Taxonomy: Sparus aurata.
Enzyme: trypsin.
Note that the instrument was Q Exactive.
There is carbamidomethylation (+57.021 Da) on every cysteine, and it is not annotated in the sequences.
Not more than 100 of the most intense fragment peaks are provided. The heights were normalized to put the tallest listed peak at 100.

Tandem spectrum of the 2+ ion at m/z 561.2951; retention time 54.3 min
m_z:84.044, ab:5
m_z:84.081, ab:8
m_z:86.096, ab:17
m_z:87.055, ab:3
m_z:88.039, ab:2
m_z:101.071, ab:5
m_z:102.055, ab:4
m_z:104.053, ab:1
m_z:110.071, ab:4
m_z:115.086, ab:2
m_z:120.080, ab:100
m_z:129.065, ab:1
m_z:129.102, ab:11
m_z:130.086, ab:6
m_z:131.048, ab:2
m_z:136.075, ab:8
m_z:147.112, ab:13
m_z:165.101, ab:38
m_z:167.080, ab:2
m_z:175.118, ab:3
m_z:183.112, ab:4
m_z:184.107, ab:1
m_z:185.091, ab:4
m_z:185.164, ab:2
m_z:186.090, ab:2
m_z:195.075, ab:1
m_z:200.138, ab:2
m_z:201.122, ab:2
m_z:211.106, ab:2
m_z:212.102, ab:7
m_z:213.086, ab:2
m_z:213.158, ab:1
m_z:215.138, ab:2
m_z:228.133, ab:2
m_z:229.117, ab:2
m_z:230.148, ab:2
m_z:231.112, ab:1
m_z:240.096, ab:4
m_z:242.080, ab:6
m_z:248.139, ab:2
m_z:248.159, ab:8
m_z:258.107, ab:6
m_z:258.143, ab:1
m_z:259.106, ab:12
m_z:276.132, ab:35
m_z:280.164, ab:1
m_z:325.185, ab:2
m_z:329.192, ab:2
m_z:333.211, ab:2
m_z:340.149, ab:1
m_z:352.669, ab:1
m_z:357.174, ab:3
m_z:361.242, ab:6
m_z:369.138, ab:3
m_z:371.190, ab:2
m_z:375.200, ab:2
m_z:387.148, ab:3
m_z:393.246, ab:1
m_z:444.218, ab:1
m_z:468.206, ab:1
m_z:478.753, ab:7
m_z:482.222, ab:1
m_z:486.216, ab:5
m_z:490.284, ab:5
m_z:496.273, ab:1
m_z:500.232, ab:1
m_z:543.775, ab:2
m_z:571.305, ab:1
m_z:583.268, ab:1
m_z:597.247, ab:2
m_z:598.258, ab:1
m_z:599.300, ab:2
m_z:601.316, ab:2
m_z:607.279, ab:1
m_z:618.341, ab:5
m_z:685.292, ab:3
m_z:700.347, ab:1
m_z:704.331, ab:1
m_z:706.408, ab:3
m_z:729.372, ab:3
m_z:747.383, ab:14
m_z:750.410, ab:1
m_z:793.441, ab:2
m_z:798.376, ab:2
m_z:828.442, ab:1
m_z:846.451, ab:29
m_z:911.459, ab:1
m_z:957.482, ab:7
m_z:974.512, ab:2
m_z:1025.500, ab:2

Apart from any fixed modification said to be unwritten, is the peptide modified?
No modification to report.

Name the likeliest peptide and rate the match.
FQVEQELTK
Certainty: near certain

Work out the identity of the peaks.
147.112 y(1)+ +K
248.159 y(2)+ +T
361.242 y(3)+ +L
490.284 y(4)+ +E
618.341 y(5)+ +Q
747.383 y(6)+ +E
846.451 y(7)+ +V
974.512 y(8)+ +Q
276.132 b(2)+ +FQ
375.200 b(3)+ +V
129.102 y(1)-H2O+
130.086 y(1)-NH3+
230.148 y(2)-H2O+
601.316 y(5)-NH3+
729.372 y(6)-H2O+
828.442 y(7)-H2O+
957.482 y(8)-NH3+
478.753 y(8)-H2O++
259.106 b(2)-NH3+
248.139 a(2)+
200.138 int. QV-CO
201.122 int. VE-CO
211.106 int. VE-H2O
215.138 int. LT
228.133 int. QV
229.117 int. VE
240.096 int. EQ-H2O
258.107 int. EQ
357.174 int. QVE
369.138 int. EQE-H2O
371.190 int. QEL
387.148 int. EQE
486.216 int. VEQE
500.232 int. EQEL
84.044 imm E-H2O
84.081 imm K-NH3
86.096 imm L/I
101.071 imm Q
102.055 imm E
120.080 imm F

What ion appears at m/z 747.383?
m/z 747.383 corresponds to y(6)+, i.e. the last 6 residues (EQELTK), charge 1+.

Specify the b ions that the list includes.
b2 and b3.

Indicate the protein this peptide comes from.
Plectin b (LOC115567390, A0A671WSJ2), residues 2227 to 2235.

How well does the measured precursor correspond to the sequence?
Using the theoretical m/z of 561.2955, one obtains an error of -0.7 ppm.